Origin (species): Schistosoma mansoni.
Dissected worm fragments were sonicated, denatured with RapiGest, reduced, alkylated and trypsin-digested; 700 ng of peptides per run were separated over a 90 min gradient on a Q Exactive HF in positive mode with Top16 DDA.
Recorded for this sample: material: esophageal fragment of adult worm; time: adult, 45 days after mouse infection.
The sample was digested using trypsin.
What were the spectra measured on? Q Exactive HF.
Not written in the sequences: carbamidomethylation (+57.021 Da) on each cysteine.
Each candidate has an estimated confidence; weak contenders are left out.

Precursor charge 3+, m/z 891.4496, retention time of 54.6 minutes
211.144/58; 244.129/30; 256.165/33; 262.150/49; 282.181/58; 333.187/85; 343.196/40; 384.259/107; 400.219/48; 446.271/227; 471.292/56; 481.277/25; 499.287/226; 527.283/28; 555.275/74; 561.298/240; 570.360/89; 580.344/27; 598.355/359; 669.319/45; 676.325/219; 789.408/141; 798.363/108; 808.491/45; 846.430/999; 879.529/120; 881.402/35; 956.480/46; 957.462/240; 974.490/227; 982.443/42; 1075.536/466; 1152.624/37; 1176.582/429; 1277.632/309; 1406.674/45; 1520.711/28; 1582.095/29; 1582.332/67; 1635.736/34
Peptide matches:
#1 VDKGVVPLAGTDNETTTQGLDDLASR, 99%
PTMs: none | Elemental formula: C111H186N32O44 | Calculated monoisotopic mass: 2671.3301 Da | Explained intensity: 94% | Backbone bonds with an ion: 20 of 25 | Protein match: Fructose-bisphosphate aldolase (P53442) | Protein positions: 109-134 | Order not fixed by the main ion series: V1-K3, P7-L8, G10-T11, S25-R26
Fragment annotation: [(211.144, "internal PL"), (244.129, "internal DK"), (256.165, "internal GVV"), (262.150, "y2"), (282.181, "internal PLA"), (333.187, "y3"), (343.196, "b3"), (384.259, "internal KGVV"), (400.219, "b4"), (446.271, "y4"), (471.292, "a5"), (481.277, "b5-H2O"), (499.287, "b5"), (555.275, "internal PLAGTD"), (561.298, "y5"), (570.360, "a6"), (580.344, "b6-H2O"), (598.355, "b6"), (676.325, "y6"), (789.408, "y7"), (808.491, "b8"), (846.430, "y8"), (879.529, "b9"), (956.480, "y9-H2O"), (957.462, "y9-NH3"), (974.490, "y9"), (1075.536, "y10"), (1152.624, "b12"), (1176.582, "y11"), (1277.632, "y12"), (1406.674, "y13"), (1520.711, "y14"), (1635.736, "y15")]